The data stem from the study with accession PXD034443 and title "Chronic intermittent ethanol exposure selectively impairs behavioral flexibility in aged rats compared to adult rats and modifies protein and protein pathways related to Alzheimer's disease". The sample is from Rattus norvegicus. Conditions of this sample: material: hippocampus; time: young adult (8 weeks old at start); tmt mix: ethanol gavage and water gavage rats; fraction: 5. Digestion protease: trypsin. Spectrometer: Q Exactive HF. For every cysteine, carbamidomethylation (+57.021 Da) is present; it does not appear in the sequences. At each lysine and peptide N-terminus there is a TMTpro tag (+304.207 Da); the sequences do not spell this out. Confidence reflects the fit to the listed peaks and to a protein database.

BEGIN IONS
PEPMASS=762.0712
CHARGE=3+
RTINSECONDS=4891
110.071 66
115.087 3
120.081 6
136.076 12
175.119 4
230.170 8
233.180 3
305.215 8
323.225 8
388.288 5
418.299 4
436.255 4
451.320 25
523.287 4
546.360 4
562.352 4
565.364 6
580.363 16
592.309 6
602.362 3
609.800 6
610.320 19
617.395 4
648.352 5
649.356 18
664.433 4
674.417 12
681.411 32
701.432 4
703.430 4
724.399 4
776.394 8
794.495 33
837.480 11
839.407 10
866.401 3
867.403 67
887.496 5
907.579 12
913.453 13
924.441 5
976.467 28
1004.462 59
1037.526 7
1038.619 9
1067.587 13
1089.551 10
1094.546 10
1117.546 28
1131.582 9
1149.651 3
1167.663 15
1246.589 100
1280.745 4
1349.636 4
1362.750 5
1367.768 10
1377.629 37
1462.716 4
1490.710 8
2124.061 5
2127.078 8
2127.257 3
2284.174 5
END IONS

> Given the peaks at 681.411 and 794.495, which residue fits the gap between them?
Difference 113.084, in line with leucine or isoleucine (L/I) (residue mass 113.084).

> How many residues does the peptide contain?
It has 14 residues.

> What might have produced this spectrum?
1. MSSPCHIEMILTEK: almost certain

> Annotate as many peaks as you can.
{"110.071": "Imm-H", "305.215": "tag ion", "436.255": "b1", "451.320": "y1", "523.287": "b2", "562.352": "y2-H2O", "580.363": "y2", "592.309": "b3-H2O", "610.320": "b3", "681.411": "y3", "794.495": "y4", "839.407": "a5", "867.403": "b5", "907.579": "y5", "976.467": "a6", "1004.462": "b6", "1038.619": "y6", "1089.551": "a7", "1117.546": "b7", "1149.651": "y7-H2O", "1167.663": "y7", "1246.589": "b8", "1280.745": "y8", "1349.636": "a9", "1377.629": "b9", "1462.716": "a10", "1490.710": "b10"}

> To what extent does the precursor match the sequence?
Error in ppm: -0.2 (calculated m/z 762.0714).